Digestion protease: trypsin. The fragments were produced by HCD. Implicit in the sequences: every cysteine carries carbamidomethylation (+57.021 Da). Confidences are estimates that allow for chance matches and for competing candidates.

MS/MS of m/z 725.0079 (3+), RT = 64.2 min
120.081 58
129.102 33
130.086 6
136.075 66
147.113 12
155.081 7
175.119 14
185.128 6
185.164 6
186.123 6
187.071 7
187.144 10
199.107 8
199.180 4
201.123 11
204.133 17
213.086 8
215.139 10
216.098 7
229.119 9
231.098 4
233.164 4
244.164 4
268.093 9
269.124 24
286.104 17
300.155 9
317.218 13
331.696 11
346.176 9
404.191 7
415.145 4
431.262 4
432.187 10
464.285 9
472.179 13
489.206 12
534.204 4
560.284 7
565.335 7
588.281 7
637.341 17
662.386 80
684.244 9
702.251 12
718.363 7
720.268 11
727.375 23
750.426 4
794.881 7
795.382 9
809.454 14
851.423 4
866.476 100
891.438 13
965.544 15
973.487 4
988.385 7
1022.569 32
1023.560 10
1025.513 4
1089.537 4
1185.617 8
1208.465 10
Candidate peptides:
* DSTETGEPGNYGVGFPTFLGK [secure]
Modified residues: none
Mass error: +0.3 ppm
Intensity explained: 76%
Backbone bonds with an ion: 13 of 20
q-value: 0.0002
Measured neutral mass: 2172.002 Da
Order not shown by the fragments: D1-T5, G6-E7, P8-N10
Assignments:
120.081 58 Imm-F
129.102 33 y(1)-H2O
130.086 6 y(1)-NH3
136.075 66 Imm-Y
147.113 12 y(1)
155.081 7 int. PG
175.119 14 unassigned
185.128 6 unassigned
185.164 6 unassigned
186.123 6 y(2)-H2O
187.071 7 int. GE
187.144 10 unassigned
199.107 8 int. PT
199.180 4 unassigned
201.123 11 unassigned
204.133 17 y(2)
213.086 8 int. TE-H2O
215.139 10 unassigned
216.098 7 unassigned
229.119 9 unassigned
231.098 4 int. TE
233.164 4 unassigned
244.164 4 unassigned
268.093 9 unassigned
269.124 24 int. PGN
286.104 17 b(3)-H2O
300.155 9 unassigned
317.218 13 y(3)
331.696 11 y(6)++
346.176 9 int. FPT
404.191 7 unassigned
415.145 4 b(4)-H2O
431.262 4 unassigned
432.187 10 int. PGNY
464.285 9 y(4)
472.179 13 unassigned
489.206 12 int. PGNYG
534.204 4 b(5)
560.284 7 unassigned
565.335 7 y(5)
588.281 7 int. PGNYGV
637.341 17 unassigned
662.386 80 y(6)
684.244 9 unassigned
702.251 12 b(7)-H2O
718.363 7 y(14)-H2O++
720.268 11 b(7)
727.375 23 y(14)++
750.426 4 unassigned
794.881 7 unassigned
795.382 9 unassigned
809.454 14 y(7)
851.423 4 unassigned
866.476 100 y(8)
891.438 13 unassigned
965.544 15 y(9)
973.487 4 unassigned
988.385 7 b(10)
1022.569 32 y(10)
1023.560 10 unassigned
1025.513 4 unassigned
1089.537 4 unassigned
1185.617 8 y(11)
1208.465 10 b(12)